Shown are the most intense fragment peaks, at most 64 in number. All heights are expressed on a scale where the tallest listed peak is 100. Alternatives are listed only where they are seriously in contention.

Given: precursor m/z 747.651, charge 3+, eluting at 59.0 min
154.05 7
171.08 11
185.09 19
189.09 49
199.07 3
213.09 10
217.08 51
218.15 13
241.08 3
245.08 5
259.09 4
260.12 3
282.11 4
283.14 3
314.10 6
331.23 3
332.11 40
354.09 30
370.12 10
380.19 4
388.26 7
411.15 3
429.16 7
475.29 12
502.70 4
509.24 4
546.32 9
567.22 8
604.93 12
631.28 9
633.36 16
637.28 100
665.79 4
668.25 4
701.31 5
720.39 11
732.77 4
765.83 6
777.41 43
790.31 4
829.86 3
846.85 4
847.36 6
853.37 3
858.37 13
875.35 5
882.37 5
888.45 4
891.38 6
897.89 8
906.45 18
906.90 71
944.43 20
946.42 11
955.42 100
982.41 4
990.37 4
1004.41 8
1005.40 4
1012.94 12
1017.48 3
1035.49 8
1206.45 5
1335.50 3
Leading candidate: SEDPPGQEAGSEEEGSSASGLAK + a sodium ion in place of a proton (+21.982 Da) (site open)
Match probability: 90%
Protein: Clustered mitochondria protein homolog (CLUH, O75153); Observed mass: 2239.931 Da
Peak assignments: 218.15 y2, 331.23 y3, 388.26 y4, 475.29 y5, 546.32 y6, 633.36 y7, 720.39 y8, 777.41 y9, 906.45 y10, 1035.49 y11, 637.28 y13^2+, 665.79 y14^2+, 701.31 y15^2+, 765.83 y16^2+, 829.86 y17^2+, 858.37 y18^2+, 906.90 y19^2+, 955.42 y20^2+, 1012.94 y21^2+, 217.08 b2, 332.11 b3, 429.16 b4, 1206.45 b12, 1335.50 b13, 888.45 y10-H2O, 1017.48 y11-H2O, 897.89 y19-H2O^2+, 946.42 y20-H2O^2+, 199.07 b2-H2O, 314.10 b3-H2O, 411.15 b4-H2O, 189.09 a2, 185.09 int DP-CO, 213.09 int DP, 241.08 int EE-H2O, 245.08 int ED, 259.09 int EE, 283.14 int PGQ, 380.19 int PPGQ, 509.24 int PPGQE

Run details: The study covers Homo sapiens and Mus musculus. Protein digestion was performed with trypsin. Instrument used: Q Exactive.